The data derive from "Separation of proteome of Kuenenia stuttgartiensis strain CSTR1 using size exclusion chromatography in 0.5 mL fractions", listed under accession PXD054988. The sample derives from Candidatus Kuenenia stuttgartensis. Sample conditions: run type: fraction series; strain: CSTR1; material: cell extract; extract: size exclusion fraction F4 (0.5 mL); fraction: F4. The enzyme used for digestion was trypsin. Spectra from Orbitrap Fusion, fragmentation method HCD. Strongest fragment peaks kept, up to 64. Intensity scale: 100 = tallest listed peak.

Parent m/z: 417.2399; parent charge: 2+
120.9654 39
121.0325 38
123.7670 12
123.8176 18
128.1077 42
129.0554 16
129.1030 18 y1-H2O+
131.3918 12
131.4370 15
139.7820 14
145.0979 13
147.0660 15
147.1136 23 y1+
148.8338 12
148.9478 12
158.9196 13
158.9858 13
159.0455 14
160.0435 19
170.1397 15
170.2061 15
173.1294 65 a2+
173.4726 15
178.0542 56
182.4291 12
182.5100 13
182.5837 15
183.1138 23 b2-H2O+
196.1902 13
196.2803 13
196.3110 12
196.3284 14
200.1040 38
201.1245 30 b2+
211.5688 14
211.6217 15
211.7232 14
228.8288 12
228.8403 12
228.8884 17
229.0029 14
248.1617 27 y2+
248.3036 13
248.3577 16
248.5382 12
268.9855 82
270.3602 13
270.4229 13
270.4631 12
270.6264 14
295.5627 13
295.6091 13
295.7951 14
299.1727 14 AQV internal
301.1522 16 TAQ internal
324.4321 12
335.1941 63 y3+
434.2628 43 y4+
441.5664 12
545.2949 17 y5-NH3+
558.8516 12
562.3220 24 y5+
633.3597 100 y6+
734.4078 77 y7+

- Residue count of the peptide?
  8 residues.

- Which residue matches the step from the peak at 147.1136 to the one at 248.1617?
  The peaks are 101.0481 apart, matching threonine (T) with residue mass 101.0477.

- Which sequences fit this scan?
  VTAQVSTK
Match confidence: 0.99
Other candidates: none found

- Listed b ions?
  b2.

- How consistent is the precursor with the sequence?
  Theory gives m/z 417.2400; the error is then -0.2 ppm.